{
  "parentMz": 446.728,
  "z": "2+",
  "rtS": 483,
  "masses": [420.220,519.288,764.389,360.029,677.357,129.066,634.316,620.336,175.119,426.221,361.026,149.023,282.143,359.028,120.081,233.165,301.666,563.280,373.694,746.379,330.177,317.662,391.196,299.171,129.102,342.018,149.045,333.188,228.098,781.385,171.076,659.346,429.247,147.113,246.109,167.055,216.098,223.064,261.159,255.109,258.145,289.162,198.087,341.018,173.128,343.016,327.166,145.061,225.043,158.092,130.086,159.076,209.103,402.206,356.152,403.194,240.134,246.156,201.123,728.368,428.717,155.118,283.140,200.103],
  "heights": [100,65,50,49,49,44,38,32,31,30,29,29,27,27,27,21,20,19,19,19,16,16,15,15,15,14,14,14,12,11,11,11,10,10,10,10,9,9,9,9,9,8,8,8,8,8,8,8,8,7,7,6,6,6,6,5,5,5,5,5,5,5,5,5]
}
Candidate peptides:
* GASGTVSSAR, 0.99
PTMs: none
Molecular formula: C34H61N13O15
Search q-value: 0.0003
Measured neutral mass: 891.441 Da
Residues whose order the peaks leave open: G1-A2
Labelled peaks: 175.119 y1; 246.156 y2; 333.188 y3; 420.220 y4; 519.288 y5; 620.336 y6; 677.357 y7; 764.389 y8; 129.066 b2; 216.098 b3; 158.092 y1-NH3; 402.206 y4-H2O; 403.194 y4-NH3; 301.666 y6-H2O++; 659.346 y7-H2O; 330.177 y7-H2O++; 746.379 y8-H2O; 373.694 y8-H2O++; 198.087 b3-H2O; 255.109 b4-H2O; 356.152 b5-H2O; 145.061 SG internal; 159.076 AS internal; 173.128 TV-CO internal; 201.123 TV internal; 228.098 SGT-H2O internal; 240.134 GTV-H2O internal; 246.109 SGT internal; 258.145 GTV internal

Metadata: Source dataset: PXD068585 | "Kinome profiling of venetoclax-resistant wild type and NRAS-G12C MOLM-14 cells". This one is from Homo sapiens. The study asks how acute myeloid leukemia cells become resistant to venetoclax and gilteritinib, with RAS pathway stimulation as the suspected cause. Kinome profiling by multiplexed kinase inhibitor bead enrichment compared MOLM-14 cells with wild type or G12C-mutant NRAS, either treatment-naive or venetoclax resistant. Conditions of this sample: strain: MOLM-14; material: cells; genotype: NRAS G12C; extract: multiplexed kinase inhibitor bead enrichment. The digestion used trypsin. The fragmentation method was HCD, and the measurements were made on Q Exactive HF.